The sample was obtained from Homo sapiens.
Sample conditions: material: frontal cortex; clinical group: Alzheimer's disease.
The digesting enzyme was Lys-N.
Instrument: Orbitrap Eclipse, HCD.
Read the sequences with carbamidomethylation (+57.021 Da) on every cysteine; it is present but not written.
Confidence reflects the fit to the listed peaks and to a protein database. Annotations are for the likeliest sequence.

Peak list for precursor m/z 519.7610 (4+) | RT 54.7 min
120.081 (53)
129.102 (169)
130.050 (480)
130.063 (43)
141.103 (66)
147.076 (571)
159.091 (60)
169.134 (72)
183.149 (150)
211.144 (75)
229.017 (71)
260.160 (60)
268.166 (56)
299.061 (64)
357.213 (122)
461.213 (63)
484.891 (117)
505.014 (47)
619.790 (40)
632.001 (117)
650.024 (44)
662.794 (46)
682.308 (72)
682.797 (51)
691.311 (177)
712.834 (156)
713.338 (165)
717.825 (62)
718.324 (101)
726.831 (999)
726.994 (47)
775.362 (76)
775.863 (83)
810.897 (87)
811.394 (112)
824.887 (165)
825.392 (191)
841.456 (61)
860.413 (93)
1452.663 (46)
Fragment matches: 147.076 [y1], 260.160 [y2], 357.213 [y3], 662.794 [b10 2+], 691.311 [b11 2+], 461.213 [b11 3+], 1452.663 [b12], 726.831 [b12 2+], 484.891 [b12 3+], 775.362 [b13 2+], 824.887 [b14 2+], 860.413 [b15 2+], 130.050 [y1-NH3], 682.308 [b11-H2O 2+], 682.797 [b11-NH3 2+], 717.825 [b12-H2O 2+], 718.324 [b12-NH3 2+], 183.149 [int(PL-CO)], 211.144 [int(PL)], 268.166 [int(APV)], 120.081 [imm. F], 159.091 [imm. W], 775.863 [b13 2+ iso1], 825.392 [b14 2+ iso1]
Suggested sequence: KWQNVHFHCSGAPVAPLQ (0.90)
Modified residues: only the fixed ones | Chemical formula: C94H138N28O24S | Monoisotopic mass: 2075.0159 Da | Mass error: -0.5 ppm | Explained intensity: 74% | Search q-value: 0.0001 | From protein: Calcium/calmodulin-dependent protein kinase type II subunit beta (CAMK2B, Q13554) | Measured neutral mass: 2075.015 Da | Stretches of unproven order: K1-S10